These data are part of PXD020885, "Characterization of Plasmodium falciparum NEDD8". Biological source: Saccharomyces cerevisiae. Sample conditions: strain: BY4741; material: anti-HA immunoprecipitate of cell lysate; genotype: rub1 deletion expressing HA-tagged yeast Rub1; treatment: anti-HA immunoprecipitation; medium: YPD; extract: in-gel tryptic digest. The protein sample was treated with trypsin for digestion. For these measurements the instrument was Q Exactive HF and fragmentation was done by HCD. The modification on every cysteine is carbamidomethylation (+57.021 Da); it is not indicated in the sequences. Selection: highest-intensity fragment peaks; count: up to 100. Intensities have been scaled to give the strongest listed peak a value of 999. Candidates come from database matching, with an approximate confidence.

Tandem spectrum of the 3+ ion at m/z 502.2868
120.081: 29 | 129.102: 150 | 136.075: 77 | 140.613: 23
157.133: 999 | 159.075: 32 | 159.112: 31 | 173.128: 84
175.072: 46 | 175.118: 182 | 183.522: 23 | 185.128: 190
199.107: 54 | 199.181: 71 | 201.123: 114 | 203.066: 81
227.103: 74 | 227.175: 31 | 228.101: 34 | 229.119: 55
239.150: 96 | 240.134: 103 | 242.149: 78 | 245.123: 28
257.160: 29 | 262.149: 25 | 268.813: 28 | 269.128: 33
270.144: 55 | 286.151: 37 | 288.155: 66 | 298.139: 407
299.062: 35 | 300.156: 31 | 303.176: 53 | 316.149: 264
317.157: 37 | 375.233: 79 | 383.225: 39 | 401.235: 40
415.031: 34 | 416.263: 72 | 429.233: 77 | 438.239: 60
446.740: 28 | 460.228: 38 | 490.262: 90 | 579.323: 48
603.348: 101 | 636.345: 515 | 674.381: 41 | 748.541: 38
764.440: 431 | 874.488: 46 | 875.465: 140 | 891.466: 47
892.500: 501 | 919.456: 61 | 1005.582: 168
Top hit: AIDSLIQKGYLQR
Probability correct: 99%
Modified residues: none; Formula: C67H113N19O20; Calculated mass: 1503.8409 Da; Precursor mass error: -1.6 ppm; Matched intensity: 76%; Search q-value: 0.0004; From protein: Cell division control protein 53 (CDC53, Q12018); Position in protein: 792-804; Residues whose order the peaks leave open: A1-I2, S4-L5
Annotation: [(175.118, "y1"), (303.176, "y2"), (416.263, "y3"), (579.323, "y4"), (636.345, "y5"), (764.440, "y6"), (892.500, "y7"), (1005.582, "y8"), (603.348, "y10++"), (185.128, "b2"), (300.156, "b3"), (286.151, "y2-NH3"), (875.465, "y7-NH3"), (438.239, "y7-NH3++"), (157.133, "a2"), (173.128, "internal-SL-CO"), (175.072, "internal-DS-CO"), (199.181, "internal-LI-CO"), (201.123, "internal-SL"), (203.066, "internal-DS"), (227.175, "internal-LI"), (229.119, "internal-ID"), (242.149, "internal-IQ"), (257.160, "internal-QK"), (298.139, "internal-IDS-H2O"), (316.149, "internal-IDS"), (429.233, "internal-IDSL"), (136.075, "Imm-Y")]